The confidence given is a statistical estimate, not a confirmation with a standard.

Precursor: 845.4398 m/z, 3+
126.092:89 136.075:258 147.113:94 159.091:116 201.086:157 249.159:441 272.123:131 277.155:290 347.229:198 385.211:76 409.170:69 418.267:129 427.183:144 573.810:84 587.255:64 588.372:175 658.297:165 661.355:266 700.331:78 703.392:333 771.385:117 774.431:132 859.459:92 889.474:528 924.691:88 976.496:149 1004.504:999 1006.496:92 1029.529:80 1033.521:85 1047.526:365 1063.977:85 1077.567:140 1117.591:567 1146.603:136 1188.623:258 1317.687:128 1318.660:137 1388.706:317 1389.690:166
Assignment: YIIAEALSDAVAEALDWDK(ac)ASIK
Chance of being right: 0.90
Other contenders: none
Mods: acetylation on K19 | Chemical formula: C115H180N26O38 | Backbone bonds with an ion: 15 of 22 | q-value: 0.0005 | Measured neutral mass: 2533.298 Da | Residues the ladder does not order: Y1-I2, I3-A6, S8-D9, A12-E13, S21-I22
Peak assignments:
| m/z | ion |
|---|---|
| 126.092 | K(ac)-NH3 immonium |
| 136.075 | Y immonium |
| 147.113 | y1 |
| 159.091 | W immonium |
| 201.086 | internal AE |
| 249.159 | a2 |
| 272.123 | internal AEA |
| 277.155 | b2 |
| 347.229 | y3 |
| 385.211 | internal IAEA |
| 418.267 | y4 |
| 588.372 | y5 |
| 661.355 | b6 |
| 703.392 | y6 |
| 771.385 | y14-NH3^2 |
| 774.431 | b7 |
| 889.474 | y7 |
| 976.496 | b9 |
| 1004.504 | y8 |
| 1029.529 | b10-H2O |
| 1047.526 | b10 |
| 1117.591 | y9 |
| 1146.603 | b11 |
| 1188.623 | y10 |
| 1388.706 | y12 |

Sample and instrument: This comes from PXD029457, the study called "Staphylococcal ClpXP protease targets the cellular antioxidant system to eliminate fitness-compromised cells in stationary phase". The sample under study is from Staphylococcus aureus. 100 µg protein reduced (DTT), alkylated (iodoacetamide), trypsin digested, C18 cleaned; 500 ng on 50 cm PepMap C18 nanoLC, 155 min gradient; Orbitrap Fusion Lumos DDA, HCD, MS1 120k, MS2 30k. The digest was prepared with trypsin. The data come from Orbitrap Fusion Lumos.